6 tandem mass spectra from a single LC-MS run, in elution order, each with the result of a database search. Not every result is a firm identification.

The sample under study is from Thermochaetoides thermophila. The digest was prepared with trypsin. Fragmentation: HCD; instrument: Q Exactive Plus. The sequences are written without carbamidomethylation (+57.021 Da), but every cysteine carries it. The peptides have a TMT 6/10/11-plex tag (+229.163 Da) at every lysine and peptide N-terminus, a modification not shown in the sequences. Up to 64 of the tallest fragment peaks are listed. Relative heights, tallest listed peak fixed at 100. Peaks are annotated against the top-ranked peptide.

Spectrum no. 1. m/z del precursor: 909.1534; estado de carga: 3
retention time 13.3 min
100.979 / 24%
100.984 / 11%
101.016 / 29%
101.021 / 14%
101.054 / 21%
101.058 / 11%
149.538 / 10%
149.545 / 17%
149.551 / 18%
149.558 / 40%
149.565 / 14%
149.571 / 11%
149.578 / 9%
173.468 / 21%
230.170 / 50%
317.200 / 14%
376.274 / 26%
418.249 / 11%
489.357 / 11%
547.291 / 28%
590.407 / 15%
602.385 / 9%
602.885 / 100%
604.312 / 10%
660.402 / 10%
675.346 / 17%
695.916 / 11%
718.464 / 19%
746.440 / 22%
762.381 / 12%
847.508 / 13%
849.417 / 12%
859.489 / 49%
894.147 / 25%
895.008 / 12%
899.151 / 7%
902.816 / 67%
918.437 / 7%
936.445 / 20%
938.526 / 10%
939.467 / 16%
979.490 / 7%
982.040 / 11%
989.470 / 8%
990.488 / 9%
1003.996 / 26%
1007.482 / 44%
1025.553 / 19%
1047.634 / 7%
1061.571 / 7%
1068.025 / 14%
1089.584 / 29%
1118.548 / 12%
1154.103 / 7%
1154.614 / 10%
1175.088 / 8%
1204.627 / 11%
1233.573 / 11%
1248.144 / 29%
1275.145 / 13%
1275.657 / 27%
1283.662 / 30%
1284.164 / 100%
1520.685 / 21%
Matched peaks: y6++ = 602.885; parent-H2O+++ = 902.816; cleaved tag = 230.170; y11++ = 859.489; b9+ = 1007.482; y17++ = 1089.584; b3+ = 547.291; y1+ = 376.274; b16++ = 1003.996; y9++ = 746.440; b14+ = 1520.685; b8+ = 936.445; y15++ = 1025.553; y4+ = 718.464; b5+ = 675.346; b15++ = 939.467; y3+ = 590.407; b17++ = 1068.025; b1+ = 317.200; y5+ = 847.508; y12++ = 895.008; b18++ = 1118.548; b7+ = 849.417; b6+ = 762.381; y14++ = 982.040; y8++ = 695.916; b11+ = 1233.573; y19++ = 1204.627; b2+ = 418.249; y2+ = 489.357; y7++ = 660.402; y18++ isotope = 1154.614; y13++ = 938.526; b4+ = 604.312; b9-H2O+ = 989.470; b19++ = 1175.088; a9+ = 979.490; b8-H2O+ = 918.437; y18++ = 1154.103
Proposed sequence: STEGASSSAPETADKEQTLK as its M+1 isotope
Reliability: very high, 99%

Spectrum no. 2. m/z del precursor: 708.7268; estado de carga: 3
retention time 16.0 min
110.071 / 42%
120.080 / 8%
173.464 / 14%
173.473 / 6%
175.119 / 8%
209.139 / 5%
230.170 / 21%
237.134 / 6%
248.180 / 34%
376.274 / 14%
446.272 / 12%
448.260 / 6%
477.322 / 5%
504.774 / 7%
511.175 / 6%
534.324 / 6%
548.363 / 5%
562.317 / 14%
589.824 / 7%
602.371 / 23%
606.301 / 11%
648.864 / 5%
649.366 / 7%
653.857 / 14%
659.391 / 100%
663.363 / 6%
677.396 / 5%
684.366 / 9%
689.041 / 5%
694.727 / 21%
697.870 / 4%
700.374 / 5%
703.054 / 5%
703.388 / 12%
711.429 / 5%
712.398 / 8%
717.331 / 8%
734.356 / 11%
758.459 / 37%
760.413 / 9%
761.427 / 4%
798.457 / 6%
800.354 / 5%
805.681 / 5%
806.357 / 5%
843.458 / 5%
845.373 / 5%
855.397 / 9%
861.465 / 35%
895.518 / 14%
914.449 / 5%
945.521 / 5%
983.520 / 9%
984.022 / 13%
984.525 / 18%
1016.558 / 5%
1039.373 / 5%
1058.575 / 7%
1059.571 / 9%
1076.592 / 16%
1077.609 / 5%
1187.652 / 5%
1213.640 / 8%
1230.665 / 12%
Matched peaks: immonium H = 110.071; cleaved tag = 230.170; y1+ = 376.274; immonium F = 120.080; b9++ = 589.824; b7++ = 504.774; y5+ = 798.457; b10++ = 663.363; y7+ = 1016.558; y6+ = 945.521; y3+ = 548.363; y2+ = 477.322; y4+ = 711.429; b11-H2O++ = 697.870
Proposed sequence: VAGREEHVAFSYATK as its M+1 isotope
Reliability: high, 95%

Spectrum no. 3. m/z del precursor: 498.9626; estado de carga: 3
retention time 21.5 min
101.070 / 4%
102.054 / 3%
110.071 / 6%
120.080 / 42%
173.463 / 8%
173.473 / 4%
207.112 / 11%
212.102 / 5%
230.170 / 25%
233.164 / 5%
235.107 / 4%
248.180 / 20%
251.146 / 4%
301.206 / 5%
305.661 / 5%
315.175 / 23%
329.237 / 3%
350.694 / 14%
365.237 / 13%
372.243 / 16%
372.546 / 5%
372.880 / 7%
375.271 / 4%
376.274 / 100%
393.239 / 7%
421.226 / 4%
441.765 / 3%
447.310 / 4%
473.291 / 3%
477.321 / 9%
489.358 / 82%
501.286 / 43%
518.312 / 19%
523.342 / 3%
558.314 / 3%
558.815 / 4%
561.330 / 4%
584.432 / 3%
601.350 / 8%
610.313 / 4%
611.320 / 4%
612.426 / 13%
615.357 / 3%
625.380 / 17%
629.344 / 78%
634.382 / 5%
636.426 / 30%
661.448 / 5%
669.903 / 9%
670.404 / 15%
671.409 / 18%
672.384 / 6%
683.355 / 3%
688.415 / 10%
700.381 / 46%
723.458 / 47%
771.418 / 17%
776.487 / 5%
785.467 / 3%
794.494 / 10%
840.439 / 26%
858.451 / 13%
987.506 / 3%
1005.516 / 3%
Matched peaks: y1+ = 376.274; y2+ = 489.358; b4+ = 629.344; y4+ = 723.458; b5+ = 700.381; b3+ = 501.286; immonium F = 120.080; y3+ = 636.426; b7-H2O+ = 840.439; cleaved tag = 230.170; b6+ = 771.418; b2+ = 372.243; b7+ = 858.451; internal SF-CO = 207.112; y5+ = 794.494; a4+ = 601.350; a5+ = 672.384; b1+ = 301.206; y5-H2O+ = 776.487; internal SF = 235.107; immonium Q = 101.070; a3+ = 473.291; b5-NH3+ = 683.355; immonium E = 102.054; b8+ = 1005.516; b8-H2O+ = 987.506
Proposed sequence: AAEQAASFIK as its M+1 isotope
Reliability: very high, 99%

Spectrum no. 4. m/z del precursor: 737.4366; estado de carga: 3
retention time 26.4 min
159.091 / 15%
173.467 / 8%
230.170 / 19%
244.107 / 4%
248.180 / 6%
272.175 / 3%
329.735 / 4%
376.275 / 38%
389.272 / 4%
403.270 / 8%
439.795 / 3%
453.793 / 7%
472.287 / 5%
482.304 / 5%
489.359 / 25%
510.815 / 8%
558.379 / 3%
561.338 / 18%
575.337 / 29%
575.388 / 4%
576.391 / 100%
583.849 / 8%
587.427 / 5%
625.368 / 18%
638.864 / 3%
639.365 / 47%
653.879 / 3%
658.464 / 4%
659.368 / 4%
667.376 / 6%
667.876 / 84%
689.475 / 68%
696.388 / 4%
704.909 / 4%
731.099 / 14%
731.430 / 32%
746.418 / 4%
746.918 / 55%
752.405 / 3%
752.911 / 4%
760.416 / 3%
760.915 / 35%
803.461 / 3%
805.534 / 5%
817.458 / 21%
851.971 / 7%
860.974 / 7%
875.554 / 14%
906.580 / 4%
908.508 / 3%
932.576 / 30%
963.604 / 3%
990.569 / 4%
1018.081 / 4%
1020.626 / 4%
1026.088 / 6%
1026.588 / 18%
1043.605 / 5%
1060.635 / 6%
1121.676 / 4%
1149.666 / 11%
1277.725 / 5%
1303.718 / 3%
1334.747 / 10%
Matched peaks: y3+ = 576.391; b9++ = 667.876; y4+ = 689.475; b8++ = 639.365; y1+ = 376.275; b10++ = 760.915; parent-NH3+++ = 731.430; y6+ = 932.576; b7++ = 575.337; y2+ = 489.359; b11++ = 817.458; cleaved tag = 230.170; immonium W = 159.091; y5+ = 875.554; parent-H2O+++ = 731.099; b7+ = 1149.666; b9+ = 1334.747; b3++ = 403.270; b6++ = 510.815; b12++ = 860.974; b4++ = 453.793; b12-H2O++ = 851.971; y7+ = 1060.635; y7-NH3+ = 1043.605; b1+ = 587.427; b5++ = 482.304; b3+ = 805.534; b8+ = 1277.725; a7+ = 1121.676; b9-NH3++ = 659.368; internal GW = 244.107; b2++ = 329.735; b10-NH3++ isotope = 752.911; b2+ = 658.464; b4+ = 906.580; b6+ = 1020.626; b10-NH3++ = 752.405; b13-H2O++ = 908.508; b5+ = 963.604; y3-H2O+ = 558.379; y10+ = 1303.718
Proposed sequence: KAFTGGEQGWLSLK as its M+1 isotope
Reliability: very high, 99%

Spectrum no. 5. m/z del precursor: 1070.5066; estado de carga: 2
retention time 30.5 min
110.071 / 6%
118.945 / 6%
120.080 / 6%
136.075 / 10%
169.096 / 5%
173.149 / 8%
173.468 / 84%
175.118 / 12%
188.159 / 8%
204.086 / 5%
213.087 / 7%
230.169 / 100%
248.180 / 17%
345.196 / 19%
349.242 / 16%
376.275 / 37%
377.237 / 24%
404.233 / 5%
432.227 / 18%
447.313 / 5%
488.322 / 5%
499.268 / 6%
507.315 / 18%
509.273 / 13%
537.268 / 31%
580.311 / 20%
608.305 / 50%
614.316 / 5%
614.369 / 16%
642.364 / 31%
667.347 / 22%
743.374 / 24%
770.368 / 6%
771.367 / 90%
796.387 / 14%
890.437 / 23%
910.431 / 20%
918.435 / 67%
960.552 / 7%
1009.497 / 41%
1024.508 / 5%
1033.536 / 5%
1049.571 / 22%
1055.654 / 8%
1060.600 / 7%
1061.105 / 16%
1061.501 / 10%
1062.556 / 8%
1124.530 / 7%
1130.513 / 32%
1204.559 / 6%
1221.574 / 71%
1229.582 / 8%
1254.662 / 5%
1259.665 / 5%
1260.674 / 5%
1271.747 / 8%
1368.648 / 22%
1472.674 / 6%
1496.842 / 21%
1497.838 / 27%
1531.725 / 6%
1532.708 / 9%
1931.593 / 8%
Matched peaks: cleaved tag = 230.169; b4+ = 771.367; y8+ = 1221.574; b5+ = 918.435; b3+ = 608.305; y6+ = 1009.497; y1+ = 376.275; b7+ = 1130.513; b2+ = 537.268; b1+ = 377.237; a4+ = 743.374; a5+ = 890.437; y3+ = 667.347; y9+ = 1368.648; y5+ = 910.431; a3+ = 580.311; y2+ = 507.315; a1+ = 349.242; y4+ = 796.387; a2+ = 509.273; immonium Y = 136.075; parent-NH3++ = 1061.501; b8+ = 1229.582; y7+ = 1124.530; internal PD = 213.087; immonium F = 120.080; y8-NH3+ = 1204.559; b10+ = 1472.674
Proposed sequence: FCAYFPDVNECMK as its M+1 isotope
Reliability: very high, 99%

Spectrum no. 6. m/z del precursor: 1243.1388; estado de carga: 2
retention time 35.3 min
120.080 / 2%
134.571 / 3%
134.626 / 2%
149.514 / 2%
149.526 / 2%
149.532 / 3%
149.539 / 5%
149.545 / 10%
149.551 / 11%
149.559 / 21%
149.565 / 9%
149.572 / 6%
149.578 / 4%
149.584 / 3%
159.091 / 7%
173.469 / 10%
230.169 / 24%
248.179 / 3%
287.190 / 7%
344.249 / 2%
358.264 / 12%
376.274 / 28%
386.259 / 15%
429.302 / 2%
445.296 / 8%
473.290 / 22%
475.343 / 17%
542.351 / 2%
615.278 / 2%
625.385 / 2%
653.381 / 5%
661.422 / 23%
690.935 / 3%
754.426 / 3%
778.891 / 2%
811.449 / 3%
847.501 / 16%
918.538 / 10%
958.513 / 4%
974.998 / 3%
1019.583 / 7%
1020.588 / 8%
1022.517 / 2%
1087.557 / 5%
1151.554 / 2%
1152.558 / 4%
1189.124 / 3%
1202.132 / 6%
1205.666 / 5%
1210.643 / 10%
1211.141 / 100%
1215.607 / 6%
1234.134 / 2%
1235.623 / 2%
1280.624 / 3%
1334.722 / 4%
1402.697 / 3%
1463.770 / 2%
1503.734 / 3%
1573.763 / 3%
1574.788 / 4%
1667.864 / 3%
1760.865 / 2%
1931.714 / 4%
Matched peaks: parent-CH4SO++ isotope = 1211.141; y1+ = 376.274; cleaved tag = 230.169; y3+ = 661.422; b3+ = 473.290; y2+ = 475.343; y4+ = 847.501; b2+ = 386.259; a2+ = 358.264; y5+ = 918.538; parent-CH4SO++ = 1210.643; y6+ isotope = 1020.588; a3+ = 445.296; y6+ = 1019.583; b1+ = 287.190; immonium W = 159.091; b5-CH4SO+ = 653.381; b9-CH4SO+ = 1087.557; y7+ = 1205.666; b8-CH4SO+ = 958.513; b9+ isotope = 1152.558; b7-CH4SO+ = 811.449; b6-CH4SO+ = 754.426; immonium F = 120.080; b9+ = 1151.554; b8+ = 1022.517; parent-NH3++ = 1234.134
Proposed sequence: GVSPM[Oxidation]TGFEQWTAWWVK as its M+1 isotope
Reliability: low, 50%
Runners-up: GVSPM[Oxidation]TGFEQ[Deamidated]WTAWWVK (low, 45%)
Deamidation and a 13C precursor both add about 1 Da.